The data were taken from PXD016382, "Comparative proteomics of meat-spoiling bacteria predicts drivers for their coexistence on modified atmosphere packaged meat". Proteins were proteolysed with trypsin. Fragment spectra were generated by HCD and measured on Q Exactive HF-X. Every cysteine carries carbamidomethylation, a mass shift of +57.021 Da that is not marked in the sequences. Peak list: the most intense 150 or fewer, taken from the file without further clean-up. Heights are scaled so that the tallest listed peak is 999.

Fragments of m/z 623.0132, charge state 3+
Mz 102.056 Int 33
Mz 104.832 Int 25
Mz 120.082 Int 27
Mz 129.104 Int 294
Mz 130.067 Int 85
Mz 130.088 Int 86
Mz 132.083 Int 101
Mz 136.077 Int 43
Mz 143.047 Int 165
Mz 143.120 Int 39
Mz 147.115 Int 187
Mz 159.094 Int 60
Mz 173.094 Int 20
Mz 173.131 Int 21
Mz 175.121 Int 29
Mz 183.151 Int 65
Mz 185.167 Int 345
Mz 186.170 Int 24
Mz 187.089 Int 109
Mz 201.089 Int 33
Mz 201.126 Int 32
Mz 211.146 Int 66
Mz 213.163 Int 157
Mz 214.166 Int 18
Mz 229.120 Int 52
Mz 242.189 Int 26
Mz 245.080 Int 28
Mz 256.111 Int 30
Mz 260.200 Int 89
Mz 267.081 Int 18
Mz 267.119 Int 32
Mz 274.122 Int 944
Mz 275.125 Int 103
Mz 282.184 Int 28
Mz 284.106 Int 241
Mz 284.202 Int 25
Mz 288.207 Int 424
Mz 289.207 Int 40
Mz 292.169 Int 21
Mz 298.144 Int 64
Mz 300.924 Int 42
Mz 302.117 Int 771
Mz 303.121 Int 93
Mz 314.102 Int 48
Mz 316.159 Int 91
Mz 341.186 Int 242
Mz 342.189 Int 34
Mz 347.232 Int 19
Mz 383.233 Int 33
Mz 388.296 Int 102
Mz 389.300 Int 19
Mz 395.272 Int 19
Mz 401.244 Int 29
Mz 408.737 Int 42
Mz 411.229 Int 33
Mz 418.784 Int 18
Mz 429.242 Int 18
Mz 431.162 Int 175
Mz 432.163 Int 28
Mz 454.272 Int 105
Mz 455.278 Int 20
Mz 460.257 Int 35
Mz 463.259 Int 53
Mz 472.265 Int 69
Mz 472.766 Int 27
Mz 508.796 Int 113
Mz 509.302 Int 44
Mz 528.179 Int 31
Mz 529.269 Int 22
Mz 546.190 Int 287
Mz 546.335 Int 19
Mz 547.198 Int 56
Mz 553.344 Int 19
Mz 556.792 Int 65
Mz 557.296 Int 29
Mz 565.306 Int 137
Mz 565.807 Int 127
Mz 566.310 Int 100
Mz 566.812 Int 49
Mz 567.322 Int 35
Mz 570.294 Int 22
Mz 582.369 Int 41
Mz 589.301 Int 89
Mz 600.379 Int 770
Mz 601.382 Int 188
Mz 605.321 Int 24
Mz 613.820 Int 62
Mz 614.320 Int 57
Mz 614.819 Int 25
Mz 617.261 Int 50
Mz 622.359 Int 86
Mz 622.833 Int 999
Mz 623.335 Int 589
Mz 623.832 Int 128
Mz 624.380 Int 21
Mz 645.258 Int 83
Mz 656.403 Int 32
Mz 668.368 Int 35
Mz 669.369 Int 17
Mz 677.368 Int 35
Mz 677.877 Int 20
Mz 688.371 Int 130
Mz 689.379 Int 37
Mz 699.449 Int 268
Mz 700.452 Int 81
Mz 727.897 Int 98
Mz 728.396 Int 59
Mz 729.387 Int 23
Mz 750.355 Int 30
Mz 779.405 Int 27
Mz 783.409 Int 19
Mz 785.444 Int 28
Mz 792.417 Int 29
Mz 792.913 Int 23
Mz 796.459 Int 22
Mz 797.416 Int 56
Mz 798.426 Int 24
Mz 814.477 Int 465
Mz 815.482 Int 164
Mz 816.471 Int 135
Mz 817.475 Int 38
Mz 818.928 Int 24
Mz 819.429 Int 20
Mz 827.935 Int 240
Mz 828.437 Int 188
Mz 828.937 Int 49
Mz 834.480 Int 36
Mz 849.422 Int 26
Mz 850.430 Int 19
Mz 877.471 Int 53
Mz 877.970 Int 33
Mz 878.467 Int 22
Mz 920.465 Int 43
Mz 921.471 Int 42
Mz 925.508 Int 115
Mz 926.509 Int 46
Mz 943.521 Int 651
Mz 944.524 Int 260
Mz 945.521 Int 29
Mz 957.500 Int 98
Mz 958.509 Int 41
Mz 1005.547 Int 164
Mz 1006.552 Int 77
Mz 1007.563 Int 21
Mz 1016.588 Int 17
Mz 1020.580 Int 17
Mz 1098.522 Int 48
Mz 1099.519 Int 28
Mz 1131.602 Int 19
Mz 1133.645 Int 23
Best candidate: IVAETGYKPNTFAQSLK - 0.99
Mods: none
Chemical formula: C85H135N21O26
Error: +15.5 ppm
Cleavages seen: 11 of 16
Precursor neutral mass: 1866.018 Da
Order taken from the database: G6-Y7, P9-F12, A13-Q14
Ions assigned:
- y1+, 147.115
- y2+, 260.200
- y3+, 347.232
- y5+, 546.335
- y9+, 1005.547
- y10+, 1133.645
- y10++, 567.322
- y12++, 677.368
- y13++, 727.897
- y14++, 792.417
- y15++, 827.935
- y16++, 877.471
- b2+, 213.163
- b3+, 284.202
- y1-H2O+, 129.104
- y1-NH3+, 130.088
- y2-H2O+, 242.189
- y12-H2O++, 668.368
- y14-H2O++, 783.409
- y15-H2O++, 818.928
- a2+, 185.167
- imm(E), 102.056
- imm(F), 120.082
- imm(Y), 136.077
- a2+ isotope, 186.170
- b2+ isotope, 214.166
- y13++ isotope, 728.396
- y14++ isotope, 792.913
- y15-H2O++ isotope, 819.429
- y15++ isotope, 828.437
- y15++ 2nd isotope, 828.937
- y16++ isotope, 877.970
- y16++ 2nd isotope, 878.467
- y9+ isotope, 1006.552
- y9+ 2nd isotope, 1007.563
Looks chimeric with: DWEDVPDKIK [z=2] - b2+ 302.117, y3+ 388.296, b3+ 431.162, b4+ 546.190, y5+ 600.379, b5+ 645.258, y6+ 699.449, y7+ 814.477, y8+ 943.521, b9+ 1098.522